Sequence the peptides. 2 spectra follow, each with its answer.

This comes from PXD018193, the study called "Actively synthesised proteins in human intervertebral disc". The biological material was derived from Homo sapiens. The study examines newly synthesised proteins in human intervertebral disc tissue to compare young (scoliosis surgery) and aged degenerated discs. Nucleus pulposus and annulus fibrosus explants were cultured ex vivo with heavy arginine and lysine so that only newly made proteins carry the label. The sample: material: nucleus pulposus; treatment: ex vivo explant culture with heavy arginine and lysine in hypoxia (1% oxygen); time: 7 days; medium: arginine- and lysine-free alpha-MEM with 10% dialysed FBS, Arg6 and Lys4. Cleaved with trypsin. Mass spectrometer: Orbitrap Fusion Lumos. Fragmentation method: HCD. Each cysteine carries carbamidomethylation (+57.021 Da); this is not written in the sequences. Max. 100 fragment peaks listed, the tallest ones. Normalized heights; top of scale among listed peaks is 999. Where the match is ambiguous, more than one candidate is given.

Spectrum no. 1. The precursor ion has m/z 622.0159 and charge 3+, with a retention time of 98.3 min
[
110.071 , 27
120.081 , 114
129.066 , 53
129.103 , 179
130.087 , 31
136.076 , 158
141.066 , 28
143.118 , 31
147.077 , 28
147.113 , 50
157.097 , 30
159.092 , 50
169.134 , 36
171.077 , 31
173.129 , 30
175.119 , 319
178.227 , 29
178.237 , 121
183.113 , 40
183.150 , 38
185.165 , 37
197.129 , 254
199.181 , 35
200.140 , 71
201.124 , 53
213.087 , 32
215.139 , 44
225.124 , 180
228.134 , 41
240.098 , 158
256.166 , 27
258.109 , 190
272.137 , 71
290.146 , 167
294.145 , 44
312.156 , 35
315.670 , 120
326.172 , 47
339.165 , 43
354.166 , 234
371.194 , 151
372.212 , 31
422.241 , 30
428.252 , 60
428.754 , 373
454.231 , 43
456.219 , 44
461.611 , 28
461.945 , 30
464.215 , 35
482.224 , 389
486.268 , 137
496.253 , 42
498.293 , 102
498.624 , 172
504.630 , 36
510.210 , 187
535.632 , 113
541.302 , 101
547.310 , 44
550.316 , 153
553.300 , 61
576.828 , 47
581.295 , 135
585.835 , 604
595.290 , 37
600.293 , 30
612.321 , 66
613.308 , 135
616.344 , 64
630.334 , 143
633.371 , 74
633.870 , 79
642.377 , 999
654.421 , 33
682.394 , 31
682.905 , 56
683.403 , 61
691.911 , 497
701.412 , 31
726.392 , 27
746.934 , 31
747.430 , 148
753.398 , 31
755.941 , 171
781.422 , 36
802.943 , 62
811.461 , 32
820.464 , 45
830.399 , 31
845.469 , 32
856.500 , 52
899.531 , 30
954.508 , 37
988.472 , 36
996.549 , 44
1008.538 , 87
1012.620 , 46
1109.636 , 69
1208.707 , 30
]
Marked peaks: [(175.119, "y1"), (290.146, "y2"), (630.334, "y5"), (315.670, "y5²⁺"), (372.212, "y6²⁺"), (856.500, "y7"), (428.754, "y7²⁺"), (486.268, "y8²⁺"), (550.316, "y9²⁺"), (585.835, "y10²⁺"), (642.377, "y11²⁺"), (691.911, "y12²⁺"), (755.941, "y13²⁺"), (820.464, "y14²⁺"), (547.310, "y14³⁺"), (225.124, "b2"), (354.166, "b3"), (482.224, "b4"), (581.295, "b5"), (1008.538, "b9"), (845.469, "b15²⁺"), (272.137, "y2-H2O"), (612.321, "y5-H2O"), (613.308, "y5-NH3"), (726.392, "y6-NH3"), (954.508, "y8-NH3"), (576.828, "y10-H2O²⁺"), (633.371, "y11-H2O²⁺"), (682.905, "y12-H2O²⁺"), (683.403, "y12-NH3²⁺"), (746.934, "y13-H2O²⁺"), (747.430, "y13-NH3²⁺"), (811.461, "y14-H2O²⁺"), (464.215, "b4-H2O"), (197.129, "a2"), (326.172, "a3"), (454.231, "a4"), (553.300, "a5"), (616.344, "prec-NH3³⁺"), (200.140, "internal AK"), (228.134, "internal QV"), (240.098, "internal EQ-H2O"), (258.109, "internal EQ"), (371.194, "internal LEQ"), (428.252, "internal IAKD"), (456.219, "internal PSRD"), (633.870, "y11-H2O²⁺ M+1")]
Potential peptides:
#1 [-17.0265]-QLEQVIAKDLLPSRDR, 99%

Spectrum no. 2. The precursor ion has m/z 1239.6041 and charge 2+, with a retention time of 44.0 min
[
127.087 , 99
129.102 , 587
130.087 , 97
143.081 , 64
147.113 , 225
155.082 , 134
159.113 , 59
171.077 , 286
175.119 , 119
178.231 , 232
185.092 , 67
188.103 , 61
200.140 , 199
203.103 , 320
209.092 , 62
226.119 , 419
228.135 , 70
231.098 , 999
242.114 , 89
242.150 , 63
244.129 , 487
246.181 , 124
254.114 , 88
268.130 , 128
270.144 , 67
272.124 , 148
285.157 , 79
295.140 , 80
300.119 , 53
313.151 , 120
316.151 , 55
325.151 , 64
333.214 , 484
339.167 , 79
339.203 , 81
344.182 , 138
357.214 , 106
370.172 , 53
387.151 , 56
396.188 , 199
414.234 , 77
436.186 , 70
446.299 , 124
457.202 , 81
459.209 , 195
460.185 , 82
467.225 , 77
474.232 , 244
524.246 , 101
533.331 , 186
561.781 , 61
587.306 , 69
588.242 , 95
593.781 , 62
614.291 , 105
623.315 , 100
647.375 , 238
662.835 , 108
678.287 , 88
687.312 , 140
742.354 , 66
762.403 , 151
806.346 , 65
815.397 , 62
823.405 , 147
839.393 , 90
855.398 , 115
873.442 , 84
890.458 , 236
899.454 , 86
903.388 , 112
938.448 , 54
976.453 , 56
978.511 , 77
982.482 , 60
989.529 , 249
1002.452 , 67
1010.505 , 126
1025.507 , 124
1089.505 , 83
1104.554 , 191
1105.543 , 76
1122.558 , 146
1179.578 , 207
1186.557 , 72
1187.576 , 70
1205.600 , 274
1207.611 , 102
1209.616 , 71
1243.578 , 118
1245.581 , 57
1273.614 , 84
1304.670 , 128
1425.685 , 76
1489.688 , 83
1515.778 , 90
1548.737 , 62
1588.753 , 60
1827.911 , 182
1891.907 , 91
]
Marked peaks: [(147.113, "y1"), (246.181, "y2"), (333.214, "y3"), (446.299, "y4"), (533.331, "y5"), (647.375, "y6"), (762.403, "y7"), (890.458, "y8"), (989.529, "y9"), (1104.554, "y10"), (1205.600, "y11"), (1304.670, "y12"), (1891.907, "y17"), (1010.505, "y18²⁺"), (231.098, "b2"), (344.182, "b3"), (459.209, "b4"), (587.306, "b5"), (899.454, "b8"), (1273.614, "b11"), (1489.688, "b13"), (1588.753, "b14"), (129.102, "y1-H2O"), (130.087, "y1-NH3"), (1827.911, "y17-CH4SO"), (978.511, "y18-CH4SO²⁺"), (982.482, "b9-CH4SO"), (1209.616, "b11-CH4SO"), (1425.685, "b13-CH4SO"), (203.103, "a2"), (1207.611, "prec-CH4SO²⁺"), (295.140, "internal PSQ-H2O"), (313.151, "internal PSQ"), (316.151, "internal VTD"), (357.214, "internal IDK"), (457.202, "internal VQDN"), (460.185, "internal PSQM[+15.9949]"), (588.242, "internal PSQM[+15.9949]Q"), (687.312, "internal PSQM[+15.9949]QV")]
Potential peptides:
#1 TEIDKPSQM[+15.9949]QVTDVQDNSISVK, 99%